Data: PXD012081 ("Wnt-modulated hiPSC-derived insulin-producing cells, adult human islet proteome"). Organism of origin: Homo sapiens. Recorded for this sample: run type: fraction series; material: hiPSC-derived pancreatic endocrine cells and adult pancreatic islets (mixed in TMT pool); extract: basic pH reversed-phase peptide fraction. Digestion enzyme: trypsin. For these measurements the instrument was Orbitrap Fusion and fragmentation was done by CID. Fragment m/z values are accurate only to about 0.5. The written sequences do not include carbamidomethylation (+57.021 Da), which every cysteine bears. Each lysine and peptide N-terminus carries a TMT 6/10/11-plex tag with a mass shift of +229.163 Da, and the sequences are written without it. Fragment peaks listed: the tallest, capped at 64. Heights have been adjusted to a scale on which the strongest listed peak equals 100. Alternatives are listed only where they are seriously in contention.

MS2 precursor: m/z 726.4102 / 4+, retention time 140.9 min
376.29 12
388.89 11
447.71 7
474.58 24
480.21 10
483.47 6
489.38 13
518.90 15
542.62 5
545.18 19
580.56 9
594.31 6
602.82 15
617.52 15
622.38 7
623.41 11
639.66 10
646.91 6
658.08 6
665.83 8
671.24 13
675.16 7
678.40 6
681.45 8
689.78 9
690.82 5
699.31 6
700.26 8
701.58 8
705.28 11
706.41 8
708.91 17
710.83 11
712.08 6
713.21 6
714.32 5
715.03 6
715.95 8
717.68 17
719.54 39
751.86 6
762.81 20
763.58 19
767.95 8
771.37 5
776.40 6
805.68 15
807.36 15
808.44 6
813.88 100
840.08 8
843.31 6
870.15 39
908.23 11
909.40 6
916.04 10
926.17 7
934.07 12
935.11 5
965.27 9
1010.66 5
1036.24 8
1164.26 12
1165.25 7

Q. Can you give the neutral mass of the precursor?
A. Result 2901.612 Da; calc: (m/z − 1.00728) × 4.

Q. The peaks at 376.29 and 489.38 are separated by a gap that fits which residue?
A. The gap equals 113.09 and corresponds to leucine or isoleucine (L/I), which has a residue mass of 113.08.

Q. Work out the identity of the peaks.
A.
* 376.29 = y1
* 489.38 = y2
* 545.18 = y5^2
* 671.24 = y7^2
* 719.54 = y8^2
* 762.81 = y9^2
* 813.88 = y10^2
* 870.15 = y11^2
* 580.56 = y11^3
* 934.07 = y12^2
* 623.41 = y12^3
* 678.40 = b3
* 807.36 = b4
* 639.66 = b9^2
* 689.78 = b10^2
* 767.95 = b16^3
* 805.68 = b17^3
* 908.23 = b14^2 or b5
* 808.44 = b4 iso1

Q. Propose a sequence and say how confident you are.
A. VYWETGAQITSPHDKEILK (99%)